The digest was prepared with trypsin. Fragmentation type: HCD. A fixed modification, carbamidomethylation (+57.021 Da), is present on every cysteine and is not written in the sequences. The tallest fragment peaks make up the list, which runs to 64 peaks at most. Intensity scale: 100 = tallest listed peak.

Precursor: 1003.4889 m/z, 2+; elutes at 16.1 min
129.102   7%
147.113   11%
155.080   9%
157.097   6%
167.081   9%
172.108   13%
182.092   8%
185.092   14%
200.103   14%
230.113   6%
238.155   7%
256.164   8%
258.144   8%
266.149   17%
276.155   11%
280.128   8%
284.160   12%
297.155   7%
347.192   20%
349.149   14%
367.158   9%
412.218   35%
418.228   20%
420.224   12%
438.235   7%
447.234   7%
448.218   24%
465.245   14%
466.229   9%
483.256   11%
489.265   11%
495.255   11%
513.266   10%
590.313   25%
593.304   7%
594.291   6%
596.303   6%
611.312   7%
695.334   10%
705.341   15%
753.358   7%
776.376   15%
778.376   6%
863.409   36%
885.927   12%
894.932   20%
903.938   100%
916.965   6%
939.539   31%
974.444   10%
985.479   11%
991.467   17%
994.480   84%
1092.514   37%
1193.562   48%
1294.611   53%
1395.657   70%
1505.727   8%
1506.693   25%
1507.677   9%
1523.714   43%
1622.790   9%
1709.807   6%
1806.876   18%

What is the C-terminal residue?
K (lysine).

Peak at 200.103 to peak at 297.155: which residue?
The step is 97.052; proline (P) has residue mass 97.053 and matches it.

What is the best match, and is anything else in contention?
QAPSVQTTTTQSADTAAAEK (99%)

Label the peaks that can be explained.
147.113 → y1
276.155 → y2
347.192 → y3
418.228 → y4
489.265 → y5
590.313 → y6
705.341 → y7
776.376 → y8
863.409 → y9
991.467 → y10
1092.514 → y11
1193.562 → y12
1294.611 → y13
1395.657 → y14
1523.714 → y15
1622.790 → y16
1709.807 → y17
1806.876 → y18
903.938 → y18++
200.103 → b2
297.155 → b3
483.256 → b5
611.312 → b6
129.102 → y1-H2O
258.144 → y2-H2O
974.444 → y10-NH3
1506.693 → y15-NH3
753.358 → y15-H2O++
894.932 → y18-H2O++
182.092 → b2-H2O
280.128 → b3-NH3
367.158 → b4-NH3
465.245 → b5-H2O
466.229 → b5-NH3
593.304 → b6-H2O
594.291 → b6-NH3
695.334 → b7-NH3
172.108 → a2
994.480 → parent-H2O++
157.097 → int. PS-CO
167.081 → int. PS-H2O
185.092 → int. PS
230.113 → int. QT
266.149 → int. PSV-H2O
284.160 → int. PSV
412.218 → int. PSVQ
513.266 → int. PSVQT

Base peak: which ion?
That's y18++ at m/z 903.938, in other words the last 18 residues (PSVQTTTTQSADTAAAEK), charge 2+.

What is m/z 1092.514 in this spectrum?
Identity of m/z 1092.514: y11 - the last 11 residues (TQSADTAAAEK), charge 1+.

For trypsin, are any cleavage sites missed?
Count: 0.